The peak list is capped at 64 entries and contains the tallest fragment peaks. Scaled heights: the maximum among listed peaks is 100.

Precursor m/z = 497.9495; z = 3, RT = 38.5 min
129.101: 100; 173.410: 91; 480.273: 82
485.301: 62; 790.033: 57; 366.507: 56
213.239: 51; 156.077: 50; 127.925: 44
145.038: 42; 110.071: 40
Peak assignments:
110.07: imm. H
129.10: b2++
480.27: b8++
Call: KKIHSDHLVASEK - 0.60
Observed mass: 1490.827 Da

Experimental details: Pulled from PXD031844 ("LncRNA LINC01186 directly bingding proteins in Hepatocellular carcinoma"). In terms of species, the sample is from Homo sapiens. Recorded for this sample: strain: HepG2; material: cell lysate; extract: RNA pulldown, in-gel tryptic digest. Digested with trypsin. Which instrument and fragmentation? Orbitrap Fusion and HCD.